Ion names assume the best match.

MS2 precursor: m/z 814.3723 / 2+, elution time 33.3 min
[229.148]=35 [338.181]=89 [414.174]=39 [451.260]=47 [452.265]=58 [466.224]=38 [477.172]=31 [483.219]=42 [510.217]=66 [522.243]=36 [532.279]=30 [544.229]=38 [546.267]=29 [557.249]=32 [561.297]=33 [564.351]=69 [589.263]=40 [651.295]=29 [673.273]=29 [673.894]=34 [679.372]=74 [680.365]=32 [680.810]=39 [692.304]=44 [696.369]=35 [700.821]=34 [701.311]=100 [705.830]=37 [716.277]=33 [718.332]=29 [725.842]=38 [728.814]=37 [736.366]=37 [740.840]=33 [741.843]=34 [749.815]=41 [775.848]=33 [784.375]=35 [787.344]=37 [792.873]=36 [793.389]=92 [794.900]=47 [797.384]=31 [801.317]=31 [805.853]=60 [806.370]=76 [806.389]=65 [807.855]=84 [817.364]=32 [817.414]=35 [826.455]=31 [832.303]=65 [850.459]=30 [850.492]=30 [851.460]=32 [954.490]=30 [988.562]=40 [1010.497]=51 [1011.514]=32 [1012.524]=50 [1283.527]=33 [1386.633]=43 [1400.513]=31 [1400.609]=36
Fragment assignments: 338.18 y2; 451.26 y3; 564.35 y4; 679.37 y5; 850.49 y6; 1010.50 y7; 1400.61 y10; 700.82 y10++; 589.26 b9++; 692.30 y10-NH3++; 718.33 b11-H2O++; 805.85 prec-NH3++
Likeliest peptide: NLTC(+57.02)EC(+57.02)K(+43.01)DLIYR
How sure: 90%
Modified residues: carbamidomethylation on C4, carbamidomethylation on C6 and carbamylation on K7; Formula: C67H110N20O23S2; Mass error: -11.9 ppm; Precursor neutral mass: 1626.730 Da; Order not shown by the fragments: N1-L2, T3-E5, Y11-R12

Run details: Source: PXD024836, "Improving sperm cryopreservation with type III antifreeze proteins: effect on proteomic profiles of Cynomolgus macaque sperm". Experimental condition: organism: Macaca fascicularis; material: sperm. Protease: trypsin. Acquired on timsTOF Pro.